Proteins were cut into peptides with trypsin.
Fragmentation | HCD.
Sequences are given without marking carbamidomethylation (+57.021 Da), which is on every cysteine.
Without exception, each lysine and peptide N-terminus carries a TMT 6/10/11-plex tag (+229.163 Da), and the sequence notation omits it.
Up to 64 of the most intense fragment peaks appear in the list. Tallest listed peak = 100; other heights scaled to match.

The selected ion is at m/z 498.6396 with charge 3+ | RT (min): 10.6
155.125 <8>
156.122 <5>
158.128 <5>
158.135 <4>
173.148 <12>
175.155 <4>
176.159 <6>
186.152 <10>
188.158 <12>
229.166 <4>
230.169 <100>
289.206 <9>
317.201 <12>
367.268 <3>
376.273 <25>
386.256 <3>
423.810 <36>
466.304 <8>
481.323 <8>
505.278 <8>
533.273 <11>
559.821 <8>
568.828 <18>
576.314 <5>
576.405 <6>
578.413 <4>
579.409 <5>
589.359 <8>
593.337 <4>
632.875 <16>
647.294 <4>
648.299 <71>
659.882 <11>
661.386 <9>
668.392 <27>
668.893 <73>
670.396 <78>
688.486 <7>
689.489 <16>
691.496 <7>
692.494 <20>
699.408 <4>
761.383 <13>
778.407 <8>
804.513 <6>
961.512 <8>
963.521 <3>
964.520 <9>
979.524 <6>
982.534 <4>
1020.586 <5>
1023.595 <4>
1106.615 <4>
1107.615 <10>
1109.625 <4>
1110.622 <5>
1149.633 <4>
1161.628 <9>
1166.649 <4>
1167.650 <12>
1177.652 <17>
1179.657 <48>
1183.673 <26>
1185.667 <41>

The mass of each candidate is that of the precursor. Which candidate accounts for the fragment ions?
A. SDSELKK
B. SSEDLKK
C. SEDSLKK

SSEDLKK, labeled B.

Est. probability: 99%
Assigned peaks: y1 +K at 376.27, y2^2 +K at 367.27, y3^2 +L at 423.81, y4^2 +D at 481.32, y6^2 +SE at 589.36, b1 +S at 317.20, b3 +SE at 533.27, b4 +D at 648.30, b5 +L at 761.38, b6^2 +K at 559.82, a1 at 289.21, a3 at 505.28, intact tag at 230.17